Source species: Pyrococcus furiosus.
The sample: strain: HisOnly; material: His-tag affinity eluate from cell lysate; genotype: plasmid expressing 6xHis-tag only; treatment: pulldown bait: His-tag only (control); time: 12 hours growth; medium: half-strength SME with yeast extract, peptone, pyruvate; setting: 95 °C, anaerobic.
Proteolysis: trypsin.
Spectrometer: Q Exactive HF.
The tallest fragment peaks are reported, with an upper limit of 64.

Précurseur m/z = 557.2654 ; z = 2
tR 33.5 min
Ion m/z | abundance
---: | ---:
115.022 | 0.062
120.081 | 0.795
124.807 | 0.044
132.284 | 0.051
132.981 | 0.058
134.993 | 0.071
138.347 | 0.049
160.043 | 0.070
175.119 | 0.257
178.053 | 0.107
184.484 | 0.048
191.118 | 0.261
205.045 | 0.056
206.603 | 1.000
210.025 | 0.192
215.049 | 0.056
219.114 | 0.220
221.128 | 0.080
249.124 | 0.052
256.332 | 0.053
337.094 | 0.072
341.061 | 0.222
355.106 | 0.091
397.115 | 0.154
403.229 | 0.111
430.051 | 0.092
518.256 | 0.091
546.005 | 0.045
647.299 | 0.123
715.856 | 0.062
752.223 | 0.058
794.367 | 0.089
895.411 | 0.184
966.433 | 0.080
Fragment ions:
y1	175.119
y3	403.229
y4	518.256
y5	647.299
y6	794.367
y7	895.411
b2	219.114
a2	191.118
int(TF-CO)	221.128
int(TF)	249.124
immonium F	120.081
Assignment: FATFEDLDR
Confidence: 99%
Modifications: none; Molecular formula: C50H72N12O17; Monoisotopic mass: 1112.5138 Da; Explained intensity: 45%; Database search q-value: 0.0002; Taxon: Pyrococcus furiosus; Observed mass: 1112.516 Da